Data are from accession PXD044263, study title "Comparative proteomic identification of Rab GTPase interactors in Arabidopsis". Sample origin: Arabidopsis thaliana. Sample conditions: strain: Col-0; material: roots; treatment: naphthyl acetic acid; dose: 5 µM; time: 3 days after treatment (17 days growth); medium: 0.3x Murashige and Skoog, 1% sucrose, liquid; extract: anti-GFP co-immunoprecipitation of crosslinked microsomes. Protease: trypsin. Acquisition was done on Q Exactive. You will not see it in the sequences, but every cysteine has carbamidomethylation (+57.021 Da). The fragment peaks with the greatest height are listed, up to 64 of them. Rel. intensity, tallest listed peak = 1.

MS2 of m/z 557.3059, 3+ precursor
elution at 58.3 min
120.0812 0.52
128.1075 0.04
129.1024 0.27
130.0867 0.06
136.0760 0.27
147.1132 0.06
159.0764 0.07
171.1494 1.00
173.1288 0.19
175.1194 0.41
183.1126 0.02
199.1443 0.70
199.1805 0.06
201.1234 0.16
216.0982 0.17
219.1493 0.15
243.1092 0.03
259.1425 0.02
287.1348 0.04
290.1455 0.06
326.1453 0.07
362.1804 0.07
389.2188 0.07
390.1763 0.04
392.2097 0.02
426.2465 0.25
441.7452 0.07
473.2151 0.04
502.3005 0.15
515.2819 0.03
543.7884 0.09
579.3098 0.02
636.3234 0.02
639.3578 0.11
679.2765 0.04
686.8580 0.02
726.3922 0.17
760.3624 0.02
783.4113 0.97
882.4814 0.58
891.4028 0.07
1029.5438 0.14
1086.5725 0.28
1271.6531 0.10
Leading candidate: VVVTGGAGFVGSHLVDR [0.99]
Molecular formula: C74H120N22O22; Calculated mass: 1668.8948 Da; Precursor mass error: +0.7 ppm; Explained intensity: 80%; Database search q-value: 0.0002; Neutral mass: 1668.896 Da
Peak assignments:
* 175.1194 = y1
* 290.1455 = y2
* 389.2188 = y3
* 502.3005 = y4
* 639.3578 = y5
* 726.3922 = y6
* 783.4113 = y7
* 392.2097 = y7(2+)
* 882.4814 = y8
* 441.7452 = y8(2+)
* 1029.5438 = y9
* 515.2819 = y9(2+)
* 1086.5725 = y10
* 543.7884 = y10(2+)
* 579.3098 = y11(2+)
* 1271.6531 = y13
* 636.3234 = y13(2+)
* 686.8580 = y14(2+)
* 199.1443 = b2
* 171.1494 = a2
* 159.0764 = TG internal
* 173.1288 = VT-28 internal
* 183.1126 = VT-18 internal
* 201.1234 = VT internal
* 216.0982 = TGG internal
* 243.1092 = GGAG internal
* 287.1348 = TGGA internal
* 120.0812 = imm F